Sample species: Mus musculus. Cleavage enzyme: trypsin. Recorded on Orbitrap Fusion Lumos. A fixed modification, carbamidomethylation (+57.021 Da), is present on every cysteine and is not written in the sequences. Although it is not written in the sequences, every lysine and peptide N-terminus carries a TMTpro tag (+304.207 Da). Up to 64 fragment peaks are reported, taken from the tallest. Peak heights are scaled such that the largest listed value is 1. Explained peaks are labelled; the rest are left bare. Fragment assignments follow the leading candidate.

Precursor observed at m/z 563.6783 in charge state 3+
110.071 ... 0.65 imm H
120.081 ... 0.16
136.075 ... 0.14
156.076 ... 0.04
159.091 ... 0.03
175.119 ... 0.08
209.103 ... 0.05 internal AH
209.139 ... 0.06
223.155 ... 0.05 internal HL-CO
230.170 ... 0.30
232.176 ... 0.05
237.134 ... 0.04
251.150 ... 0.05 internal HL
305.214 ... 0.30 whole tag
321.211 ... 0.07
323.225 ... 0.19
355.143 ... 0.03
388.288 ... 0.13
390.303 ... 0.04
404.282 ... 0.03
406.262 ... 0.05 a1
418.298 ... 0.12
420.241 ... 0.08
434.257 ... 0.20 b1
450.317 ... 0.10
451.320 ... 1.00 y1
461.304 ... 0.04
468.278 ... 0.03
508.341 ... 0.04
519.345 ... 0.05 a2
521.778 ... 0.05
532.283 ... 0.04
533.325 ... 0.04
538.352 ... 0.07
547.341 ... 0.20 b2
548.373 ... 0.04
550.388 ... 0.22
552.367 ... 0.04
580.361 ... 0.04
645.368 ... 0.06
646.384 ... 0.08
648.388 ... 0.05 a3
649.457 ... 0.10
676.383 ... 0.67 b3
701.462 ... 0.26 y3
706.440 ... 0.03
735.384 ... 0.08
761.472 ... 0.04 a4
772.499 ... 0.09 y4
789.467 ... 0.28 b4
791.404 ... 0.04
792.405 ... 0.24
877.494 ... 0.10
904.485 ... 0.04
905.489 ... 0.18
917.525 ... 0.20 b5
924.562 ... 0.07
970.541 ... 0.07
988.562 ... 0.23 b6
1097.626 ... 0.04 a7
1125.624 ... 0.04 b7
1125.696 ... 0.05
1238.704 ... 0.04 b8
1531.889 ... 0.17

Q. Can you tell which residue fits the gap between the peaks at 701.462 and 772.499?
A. The peaks are 71.037 apart, matching alanine (A) with residue mass 71.037.

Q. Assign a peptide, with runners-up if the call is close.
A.
  EIEIQAHLK: 99%
Another precursor seems to contribute: DLSDGIHVVK (3+, m/z 564.34): b2 = 533.325; y2 = 550.388; y3 = 649.457; b4 = 735.384; b5 = 792.405; b6 = 905.489